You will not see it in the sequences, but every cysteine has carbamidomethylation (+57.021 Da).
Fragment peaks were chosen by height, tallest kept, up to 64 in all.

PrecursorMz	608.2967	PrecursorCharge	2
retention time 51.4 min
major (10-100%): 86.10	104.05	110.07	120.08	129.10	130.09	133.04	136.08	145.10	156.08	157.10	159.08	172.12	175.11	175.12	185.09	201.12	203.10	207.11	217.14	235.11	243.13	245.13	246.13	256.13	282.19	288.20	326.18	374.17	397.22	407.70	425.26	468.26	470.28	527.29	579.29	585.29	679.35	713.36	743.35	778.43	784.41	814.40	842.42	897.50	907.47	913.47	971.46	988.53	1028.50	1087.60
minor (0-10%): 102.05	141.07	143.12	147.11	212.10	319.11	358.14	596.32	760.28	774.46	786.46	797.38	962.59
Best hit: MLEVM(ox)QAAGLH (almost certain)
PTMs: oxidation on M5 | Molecular formula: C51H86N14O16S2 | Precursor error: +0.1 ppm | Matched intensity: 36% | Cleavages seen: 8 of 10 | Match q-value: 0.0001 | Protein match: Succinate--CoA ligase [ADP-forming] subunit alpha, mitochondrial (SCSA, A0A125YS60) | Species: Toxoplasma gondii | Precursor neutral mass: 1214.579 Da | Stretches of unproven order: M1-L2, G9-L10
Peaks accounted for: 86.10 L/I immonium, 102.05 E immonium, 104.05 M immonium, 110.07 H immonium, 156.08 y1, 217.14 a2, 245.13 b2, 326.18 y3, 374.17 b3, 397.22 y4, 468.26 y5, 579.29 y6-NH3, 596.32 y6, 679.35 y7-CH4SO, 743.35 y7, 778.43 y8-CH4SO, 842.42 y8, 907.47 y9-CH4SO, 971.46 y9
Further peaks fit a co-eluting peptide: TTAYFSSHYDASADVTQCHIR (4+, m/z 608.27): 175.12 y1, 203.10 b2, 288.20 y2, 425.26 y3, 585.29 y4, 814.40 y6, 913.47 y7, 1028.50 y8

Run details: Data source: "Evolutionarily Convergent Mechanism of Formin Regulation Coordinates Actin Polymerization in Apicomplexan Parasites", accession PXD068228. organism=Toxoplasma gondii ME49. Recorded for this sample: strain: ME49; extract: in-gel tryptic digest. For digestion, trypsin was used. Mass spectrometer: Orbitrap Eclipse.